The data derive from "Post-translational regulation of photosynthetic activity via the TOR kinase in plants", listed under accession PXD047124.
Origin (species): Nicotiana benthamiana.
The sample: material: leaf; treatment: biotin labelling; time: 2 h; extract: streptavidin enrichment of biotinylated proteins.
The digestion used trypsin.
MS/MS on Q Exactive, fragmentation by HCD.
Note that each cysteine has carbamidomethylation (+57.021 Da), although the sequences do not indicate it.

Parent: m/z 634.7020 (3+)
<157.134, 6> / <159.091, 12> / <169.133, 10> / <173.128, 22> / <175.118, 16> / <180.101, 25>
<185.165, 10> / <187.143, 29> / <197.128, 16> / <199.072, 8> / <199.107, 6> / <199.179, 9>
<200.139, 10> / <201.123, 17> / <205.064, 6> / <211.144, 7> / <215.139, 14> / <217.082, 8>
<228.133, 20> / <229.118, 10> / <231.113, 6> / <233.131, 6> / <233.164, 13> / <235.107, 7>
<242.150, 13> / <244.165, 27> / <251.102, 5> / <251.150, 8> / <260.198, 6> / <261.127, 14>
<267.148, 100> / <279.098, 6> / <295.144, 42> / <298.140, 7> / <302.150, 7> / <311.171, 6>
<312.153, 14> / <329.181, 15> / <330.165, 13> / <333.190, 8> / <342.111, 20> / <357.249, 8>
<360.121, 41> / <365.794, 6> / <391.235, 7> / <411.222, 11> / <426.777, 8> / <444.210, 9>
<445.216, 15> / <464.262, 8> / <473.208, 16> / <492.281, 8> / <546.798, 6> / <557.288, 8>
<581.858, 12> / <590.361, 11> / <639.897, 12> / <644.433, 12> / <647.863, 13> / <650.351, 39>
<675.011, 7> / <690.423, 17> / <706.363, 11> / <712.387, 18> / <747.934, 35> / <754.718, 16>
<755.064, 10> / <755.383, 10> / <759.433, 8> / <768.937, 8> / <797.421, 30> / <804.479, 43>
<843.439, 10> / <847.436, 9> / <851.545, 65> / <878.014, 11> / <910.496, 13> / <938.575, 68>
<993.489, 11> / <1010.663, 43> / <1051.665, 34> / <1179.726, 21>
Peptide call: FFIDTVQLSPLQRPIK [99%]
Modified residues: none; Precursor error: +3.5 ppm; Explained intensity: 40%; Bond coverage: 11 of 15; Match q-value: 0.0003; Measured neutral mass: 1901.084 Da
What each peak is: y2+ 260.20, a2+ 267.15, b2+ 295.14, internal TVQ-H2O 311.17, internal IDT-H2O 312.15, internal TVQ 329.18, internal IDT 330.17, y3+ 357.25, internal DTVQ 444.21, y10-NH3++ 581.86, y10++ 590.36, y11++ 639.90, y12++ 690.42, y13++ 747.93, y14++ 804.48, y7+ 851.55, y15++ 878.01, y8+ 938.58, y9+ 1051.67, y10+ 1179.73